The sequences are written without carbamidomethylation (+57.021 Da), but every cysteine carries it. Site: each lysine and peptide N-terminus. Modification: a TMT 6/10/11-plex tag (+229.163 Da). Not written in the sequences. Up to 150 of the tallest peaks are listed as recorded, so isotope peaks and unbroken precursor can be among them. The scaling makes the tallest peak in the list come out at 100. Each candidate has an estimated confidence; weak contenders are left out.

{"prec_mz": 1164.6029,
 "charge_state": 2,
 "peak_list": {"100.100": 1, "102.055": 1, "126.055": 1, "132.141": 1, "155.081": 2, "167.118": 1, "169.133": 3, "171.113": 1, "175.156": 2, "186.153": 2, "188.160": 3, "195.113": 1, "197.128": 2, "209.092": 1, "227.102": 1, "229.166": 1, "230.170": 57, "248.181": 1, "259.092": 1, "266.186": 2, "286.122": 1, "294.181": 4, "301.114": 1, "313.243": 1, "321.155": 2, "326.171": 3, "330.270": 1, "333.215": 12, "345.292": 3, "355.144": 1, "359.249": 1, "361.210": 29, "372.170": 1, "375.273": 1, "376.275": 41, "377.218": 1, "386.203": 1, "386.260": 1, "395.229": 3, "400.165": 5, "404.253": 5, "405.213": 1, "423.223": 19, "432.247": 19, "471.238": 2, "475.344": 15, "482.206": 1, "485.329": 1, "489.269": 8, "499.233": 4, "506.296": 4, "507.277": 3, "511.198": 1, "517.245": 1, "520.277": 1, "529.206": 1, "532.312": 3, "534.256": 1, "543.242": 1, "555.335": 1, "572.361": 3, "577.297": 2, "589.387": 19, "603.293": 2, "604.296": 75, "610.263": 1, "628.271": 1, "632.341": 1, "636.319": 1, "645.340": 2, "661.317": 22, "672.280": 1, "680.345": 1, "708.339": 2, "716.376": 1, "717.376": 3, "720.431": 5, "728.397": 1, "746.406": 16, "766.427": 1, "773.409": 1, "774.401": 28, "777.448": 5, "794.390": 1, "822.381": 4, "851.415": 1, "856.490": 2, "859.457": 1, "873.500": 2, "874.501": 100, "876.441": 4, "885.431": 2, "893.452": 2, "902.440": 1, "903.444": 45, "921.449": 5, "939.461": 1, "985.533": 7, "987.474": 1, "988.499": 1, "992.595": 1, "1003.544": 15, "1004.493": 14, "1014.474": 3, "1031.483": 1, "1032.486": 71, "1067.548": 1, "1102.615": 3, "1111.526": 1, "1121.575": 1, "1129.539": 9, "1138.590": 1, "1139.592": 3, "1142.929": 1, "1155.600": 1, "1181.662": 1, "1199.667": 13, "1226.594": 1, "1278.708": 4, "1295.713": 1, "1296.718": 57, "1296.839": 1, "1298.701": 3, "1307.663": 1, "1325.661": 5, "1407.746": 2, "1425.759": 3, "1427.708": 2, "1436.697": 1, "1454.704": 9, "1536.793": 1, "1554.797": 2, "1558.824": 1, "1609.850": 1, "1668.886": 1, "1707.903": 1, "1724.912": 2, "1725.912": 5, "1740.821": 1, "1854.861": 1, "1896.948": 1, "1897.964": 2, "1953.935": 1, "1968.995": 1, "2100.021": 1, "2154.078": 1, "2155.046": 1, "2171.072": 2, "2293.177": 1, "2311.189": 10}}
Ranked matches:
  MAGDGLEEPPVEPGMNVK	secure
PTMs: only the fixed ones
Molecular formula: C95[13C]8H168N22[15N]2O32S2
Monoisotopic mass: 2327.1907 Da
Cleavages seen: 17 of 17
Observed mass: 2327.191 Da
Residues whose order the peaks leave open: none
Marked peaks:
* 376.275 = y1
* 475.344 = y2
* 589.387 = y3
* 720.431 = y4
* 777.448 = y5
* 874.501 = y6
* 1003.544 = y7
* 1102.615 = y8
* 1199.667 = y9
* 1296.718 = y10
* 1425.759 = y11
* 1554.797 = y12
* 1724.912 = y14
* 1896.948 = y16
* 361.210 = b1
* 432.247 = b2
* 489.269 = b3
* 604.296 = b4
* 661.317 = b5
* 774.401 = b6
* 903.444 = b7
* 1032.486 = b8
* 1129.539 = b9
* 1226.594 = b10
* 1325.661 = b11
* 1454.704 = b12
* 359.249 = y1-NH3
* 572.361 = y3-NH3
* 985.533 = y7-H2O
* 1181.662 = y9-H2O
* 1278.708 = y10-H2O
* 1407.746 = y11-H2O
* 1536.793 = y12-H2O
* 885.431 = b7-H2O
* 1014.474 = b8-H2O
* 1111.526 = b9-H2O
* 1436.697 = b12-H2O
* 333.215 = a1
* 404.253 = a2
* 746.406 = a6
* 1004.493 = a8
* 1155.600 = parent-H2O²⁺
* 155.081 = PG internal
* 167.118 = PP-CO internal
* 169.133 = PV-CO internal
* 171.113 = GL internal
* 195.113 = PP internal
* 197.128 = PV internal
* 209.092 = EP-H2O internal
* 227.102 = EP internal
* 259.092 = EE internal
* 286.122 = PGM internal
* 294.181 = PPV internal
* 301.114 = AGDG internal
* 326.171 = PVE internal
* 400.165 = PGMN internal
* 423.223 = EPPV internal
* 499.233 = PGMNV internal
* 520.277 = PPVEP internal
* 577.297 = PPVEPG internal
* 102.055 = Imm-E
* 230.170 = cleaved tag

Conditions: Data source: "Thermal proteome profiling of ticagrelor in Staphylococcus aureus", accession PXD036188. The analysed material came from Staphylococcus aureus. Sample details: tmt mix: ticagrelor doses and temperatures (2D thermal proteome profiling). Digestion: trypsin. Measurements were performed with Q Exactive as the instrument.